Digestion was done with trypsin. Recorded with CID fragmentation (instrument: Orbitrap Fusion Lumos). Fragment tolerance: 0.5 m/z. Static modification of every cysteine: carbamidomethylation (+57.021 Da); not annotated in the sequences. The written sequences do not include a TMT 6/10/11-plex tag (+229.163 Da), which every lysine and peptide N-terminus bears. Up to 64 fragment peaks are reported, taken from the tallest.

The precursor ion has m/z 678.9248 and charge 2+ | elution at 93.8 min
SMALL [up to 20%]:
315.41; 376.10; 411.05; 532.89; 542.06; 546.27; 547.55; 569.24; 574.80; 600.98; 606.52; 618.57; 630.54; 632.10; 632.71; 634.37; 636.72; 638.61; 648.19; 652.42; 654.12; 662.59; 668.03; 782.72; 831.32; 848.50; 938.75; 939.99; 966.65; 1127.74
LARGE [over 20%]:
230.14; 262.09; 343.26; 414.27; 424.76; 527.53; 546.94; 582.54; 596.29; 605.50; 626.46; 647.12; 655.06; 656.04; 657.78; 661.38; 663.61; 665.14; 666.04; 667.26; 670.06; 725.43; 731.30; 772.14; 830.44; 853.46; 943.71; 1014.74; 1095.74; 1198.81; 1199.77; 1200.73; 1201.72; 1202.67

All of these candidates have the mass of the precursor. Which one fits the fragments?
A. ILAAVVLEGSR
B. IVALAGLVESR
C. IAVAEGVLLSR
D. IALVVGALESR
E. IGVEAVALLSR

Option D: IALVVGALESR.

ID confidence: near certain
Explained peaks: 262.09: y_2, 315.41: a_1, 343.26: b_1, 414.27: b_2, 527.53: b_3, 626.46: b_4, 632.10: y_6, 670.06: precursor-H2O 2+, 725.43: b_5, 731.30: y_7, 782.72: b_6, 830.44: y_8, 831.32: y_8 M+1, 853.46: b_7, 943.71: y_9, 966.65: b_8, 1014.74: y_10, 1095.74: b_9